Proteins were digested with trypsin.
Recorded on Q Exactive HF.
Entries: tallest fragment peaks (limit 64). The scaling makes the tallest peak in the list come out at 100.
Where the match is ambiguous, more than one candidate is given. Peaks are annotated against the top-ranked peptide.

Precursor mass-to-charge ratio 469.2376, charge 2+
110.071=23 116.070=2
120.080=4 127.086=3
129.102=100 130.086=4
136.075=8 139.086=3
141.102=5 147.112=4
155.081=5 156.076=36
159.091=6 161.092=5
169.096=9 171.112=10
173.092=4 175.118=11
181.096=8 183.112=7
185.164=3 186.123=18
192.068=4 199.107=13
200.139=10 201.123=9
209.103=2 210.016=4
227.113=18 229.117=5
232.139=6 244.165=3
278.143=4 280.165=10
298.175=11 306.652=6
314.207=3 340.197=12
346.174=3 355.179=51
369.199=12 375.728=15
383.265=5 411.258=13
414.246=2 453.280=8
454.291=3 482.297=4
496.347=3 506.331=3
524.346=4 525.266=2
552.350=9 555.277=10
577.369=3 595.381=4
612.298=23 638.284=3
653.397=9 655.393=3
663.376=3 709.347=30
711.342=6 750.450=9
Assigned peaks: 110.071 is imm. H | 159.091 is imm. W | 175.118 is y1 | 201.123 is a2 | 229.117 is b2 | 232.139 is y2 | 278.143 is y4^2 | 298.175 is a3 | 306.652 is y5^2 | 355.179 is y6^2 | 369.199 is y3 | 555.277 is y4 | 612.298 is y5 | 709.347 is y6
First choice: IDPGWHGR (near certain)
Formula: C42H60N14O11 | Precursor mass error: +4.3 ppm | Share of listed intensity explained: 32% | Precursor neutral mass: 936.461 Da | Stretches of unproven order: I1-D2